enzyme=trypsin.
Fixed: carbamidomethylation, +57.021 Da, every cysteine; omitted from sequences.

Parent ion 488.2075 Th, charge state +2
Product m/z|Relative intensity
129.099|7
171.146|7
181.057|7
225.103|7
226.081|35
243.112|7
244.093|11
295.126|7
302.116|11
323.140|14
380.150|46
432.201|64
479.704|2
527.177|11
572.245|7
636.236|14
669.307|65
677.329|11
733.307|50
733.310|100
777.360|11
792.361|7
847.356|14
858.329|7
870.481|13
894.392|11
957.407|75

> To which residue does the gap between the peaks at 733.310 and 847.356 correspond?
The distance between the peaks is 114.046, which fits the residue mass of asparagine (N), 114.043.

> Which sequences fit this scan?
  QNPGM[Oxidation]PCR, almost certain, 99%

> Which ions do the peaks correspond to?
225.103 = b2-H2O; 226.081 = b2-NH3; 243.112 = b2; 302.116 = internal PGM[Oxidation]; 323.140 = b3-NH3; 380.150 = b4-NH3; 432.201 = y3; 479.704 = parent-NH3 2+; 669.307 = y6-CH4SO; 733.310 = y6; 847.356 = y7

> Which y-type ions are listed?
y3, y6 and y7.

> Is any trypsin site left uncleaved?
No, none.

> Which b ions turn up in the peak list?
b2.

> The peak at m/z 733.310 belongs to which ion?
Assignment for m/z 733.310: y6, i.e. the last 6 residues (PGMPCR), charge 1+.